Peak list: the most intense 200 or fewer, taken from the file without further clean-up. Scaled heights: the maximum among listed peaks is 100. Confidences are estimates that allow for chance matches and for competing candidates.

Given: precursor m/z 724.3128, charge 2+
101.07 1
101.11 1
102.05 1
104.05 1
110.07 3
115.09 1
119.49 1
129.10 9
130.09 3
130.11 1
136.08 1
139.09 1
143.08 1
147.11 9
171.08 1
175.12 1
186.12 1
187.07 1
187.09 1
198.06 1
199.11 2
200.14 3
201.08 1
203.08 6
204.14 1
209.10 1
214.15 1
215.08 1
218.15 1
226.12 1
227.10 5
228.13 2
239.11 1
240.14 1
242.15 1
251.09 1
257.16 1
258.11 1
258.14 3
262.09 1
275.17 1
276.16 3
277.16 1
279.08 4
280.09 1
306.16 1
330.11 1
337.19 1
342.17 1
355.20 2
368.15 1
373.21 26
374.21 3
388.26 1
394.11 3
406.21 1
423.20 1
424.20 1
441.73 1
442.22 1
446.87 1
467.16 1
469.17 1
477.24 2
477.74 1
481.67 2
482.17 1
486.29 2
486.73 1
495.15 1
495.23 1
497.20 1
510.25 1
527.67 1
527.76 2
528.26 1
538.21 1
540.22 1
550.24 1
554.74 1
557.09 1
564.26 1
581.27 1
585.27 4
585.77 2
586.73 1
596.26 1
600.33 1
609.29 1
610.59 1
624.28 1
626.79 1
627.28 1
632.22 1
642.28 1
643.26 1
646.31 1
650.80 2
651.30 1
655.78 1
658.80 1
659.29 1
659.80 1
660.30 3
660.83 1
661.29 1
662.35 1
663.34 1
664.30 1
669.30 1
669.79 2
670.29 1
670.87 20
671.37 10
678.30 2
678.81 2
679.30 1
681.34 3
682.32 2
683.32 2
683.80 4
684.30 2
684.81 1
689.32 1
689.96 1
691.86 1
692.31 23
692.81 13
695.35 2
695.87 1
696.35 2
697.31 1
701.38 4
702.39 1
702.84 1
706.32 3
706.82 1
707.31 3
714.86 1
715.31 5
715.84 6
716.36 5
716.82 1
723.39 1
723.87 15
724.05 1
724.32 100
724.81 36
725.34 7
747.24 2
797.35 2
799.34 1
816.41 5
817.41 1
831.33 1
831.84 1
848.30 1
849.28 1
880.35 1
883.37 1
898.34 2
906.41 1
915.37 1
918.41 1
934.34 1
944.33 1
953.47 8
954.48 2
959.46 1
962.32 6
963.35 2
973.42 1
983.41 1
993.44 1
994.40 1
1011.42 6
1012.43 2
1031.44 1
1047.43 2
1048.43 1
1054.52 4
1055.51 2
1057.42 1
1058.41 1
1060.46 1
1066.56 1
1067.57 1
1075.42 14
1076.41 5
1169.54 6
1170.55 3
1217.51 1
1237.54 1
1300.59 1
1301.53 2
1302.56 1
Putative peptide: M(ox)MDTHDTNLPEK - 80%; or MM(ox)DTHDTNLPEK - 15%
Measured neutral mass: 1446.611 Da
Annotated peaks for the leading candidate:
147.11 → y1
276.16 → y2
373.21 → y3
486.29 → y4
600.33 → y5
701.38 → y6
816.41 → y7
953.47 → y8
477.24 → y8^2
1054.52 → y9
527.76 → y9^2
1169.54 → y10
585.27 → y10^2
1300.59 → y11
650.80 → y11^2
279.08 → b2
394.11 → b3
495.15 → b4
632.22 → b5
747.24 → b6
848.30 → b7
962.32 → b8
481.67 → b8^2
1075.42 → b9
538.21 → b9^2
586.73 → b10^2
129.10 → y1-H2O
130.09 → y1-NH3
258.14 → y2-H2O
355.20 → y3-H2O
642.28 → y11-NH3^2
215.08 → b2-CH4SO
330.11 → b3-CH4SO
898.34 → b8-CH4SO
944.33 → b8-H2O
1011.42 → b9-CH4SO
1057.42 → b9-H2O
251.09 → a2
467.16 → a4
934.34 → a8
1047.43 → a9
692.31 → precursor-CH4SO^2
715.31 → precursor-H2O^2
199.11 → int(PE-CO)
200.14 → int(NL-CO)
227.10 → int(PE)
228.13 → int(NL)
239.11 → int(TH)
469.17 → int(DTHD)
101.11 → Imm-K
102.05 → Imm-E
104.05 → Imm-M
110.07 → Imm-H
130.11 → y1-H2O iso1
277.16 → y2 iso1
280.09 → b2 iso1
374.21 → y3 iso1
477.74 → y8^2 iso1
528.26 → y9^2 iso1
585.77 → y10^2 iso1
651.30 → y11^2 iso1
692.81 → precursor-CH4SO^2 iso1
702.39 → y6 iso1
817.41 → y7 iso1
954.48 → y8 iso1
1012.43 → b9-CH4SO iso1
1048.43 → a9 iso1
1170.55 → y10 iso1

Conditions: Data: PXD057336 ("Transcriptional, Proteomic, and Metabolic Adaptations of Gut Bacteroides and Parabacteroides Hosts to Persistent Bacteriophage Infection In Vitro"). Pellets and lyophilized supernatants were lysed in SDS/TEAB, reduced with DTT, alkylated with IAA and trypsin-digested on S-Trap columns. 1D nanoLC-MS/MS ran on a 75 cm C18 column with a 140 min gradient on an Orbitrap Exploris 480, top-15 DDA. enzyme=trypsin. Spectra from Orbitrap Exploris 480, fragmentation method HCD.